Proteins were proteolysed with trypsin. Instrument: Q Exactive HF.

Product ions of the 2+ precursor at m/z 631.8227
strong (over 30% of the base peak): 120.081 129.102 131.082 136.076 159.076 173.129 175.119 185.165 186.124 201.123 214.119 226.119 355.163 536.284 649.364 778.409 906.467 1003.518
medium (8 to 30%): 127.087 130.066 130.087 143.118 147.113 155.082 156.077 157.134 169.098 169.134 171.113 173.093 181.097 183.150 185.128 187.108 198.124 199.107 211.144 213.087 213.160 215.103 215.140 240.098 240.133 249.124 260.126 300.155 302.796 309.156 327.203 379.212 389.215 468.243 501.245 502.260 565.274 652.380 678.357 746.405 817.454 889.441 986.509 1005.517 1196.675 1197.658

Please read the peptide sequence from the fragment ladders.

Precursor: m/z 631.8227; charge: 2+; neutral mass: 1261.631 Da.

The y series is read from the C-terminus and starts from water plus a proton (19.018):
y1 175.119: +156.101 = R
y3 389.215: +214.096 = a mass that would fit D + V
y4 536.284: +147.069 = F
y5 649.364: +113.080 = L/I
y6 778.409: +129.045 = E
y7 906.467: +128.058 = Q
y8 1003.518: +97.051 = P
Interval from the last y ion to the full peptide (MH+): 259.12 = a mass that would fit C + R, or K + M

b ions: N-terminus first, starting mass one proton (1.007):
b2 159.076: +158.069 = a mass that would fit A + S, or G + T
b3 260.126: +101.050 = T

Sequence with mass gaps: {158.069}TPQELF{214.096}R. L is written for L/I.

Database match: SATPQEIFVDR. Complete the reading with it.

158.069 Da is SA, whose residues add up to 158.069.
214.096 Da is VD, whose residues add up to 214.095.
The whole peptide comes to 1261.630 Da, against 1261.631 measured.

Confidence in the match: high, 99%
Ions assigned:
- 778.409: y6
- 175.119: y1
- 1003.518: y8
- 649.364: y5
- 159.076: b2
- 536.284: y4
- 131.082: a2
- 906.467: y7
- 120.081: immonium F
- 355.163: internal-PQE
- 889.441: y7-NH3
- 389.215: y3
- 260.126: b3
- 502.260: y8++
- 468.243: internal-PQEI